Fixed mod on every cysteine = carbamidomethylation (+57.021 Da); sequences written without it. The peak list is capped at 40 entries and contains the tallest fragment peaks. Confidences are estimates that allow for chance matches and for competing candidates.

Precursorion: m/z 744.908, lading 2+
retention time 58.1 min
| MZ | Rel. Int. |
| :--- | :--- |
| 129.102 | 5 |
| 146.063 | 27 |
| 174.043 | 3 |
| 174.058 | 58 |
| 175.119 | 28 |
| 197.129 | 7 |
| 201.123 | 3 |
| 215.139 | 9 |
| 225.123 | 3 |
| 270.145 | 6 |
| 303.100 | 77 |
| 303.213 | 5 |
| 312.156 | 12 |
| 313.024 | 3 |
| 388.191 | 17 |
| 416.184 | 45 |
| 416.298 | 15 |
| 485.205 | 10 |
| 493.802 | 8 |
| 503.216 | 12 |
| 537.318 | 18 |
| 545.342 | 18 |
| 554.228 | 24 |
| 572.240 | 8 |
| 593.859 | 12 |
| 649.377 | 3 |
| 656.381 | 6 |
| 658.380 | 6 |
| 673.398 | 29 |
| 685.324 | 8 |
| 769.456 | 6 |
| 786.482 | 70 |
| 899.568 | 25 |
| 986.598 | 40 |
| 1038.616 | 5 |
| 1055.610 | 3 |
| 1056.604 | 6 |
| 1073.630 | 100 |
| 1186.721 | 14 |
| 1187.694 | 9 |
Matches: {"(ac)-MEISSILQELKR": 0.99}
Modifications: acetylation on the N-terminus
Intensity explained: 88%
Backbone bonds with an ion: 11 of 11
Observed mass: 1487.801 Da
Fragment assignments:
mz,ion
175.119,y1 +R
303.213,y2 +K
416.298,y3 +L
545.342,y4 +E
673.398,y5 +Q
786.482,y6 +L
899.568,y7 +I
986.598,y8 +S
493.802,y8²⁺
1073.630,y9 +S
537.318,y9²⁺
1186.721,y10 +I
593.859,y10²⁺
658.380,y11²⁺ +E
174.058,b1 +(ac)-M
303.100,b2 +E
416.184,b3 +I
503.216,b4 +S
769.456,y6-NH3
1055.610,y9-H2O
1056.604,y9-NH3
649.377,y11-H2O²⁺
485.205,b4-H2O
572.240,b5-H2O
685.324,b6-H2O
146.063,a1
388.191,a3
201.123,internal-IS

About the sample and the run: Species: Homo sapiens. The fragmentation method was HCD.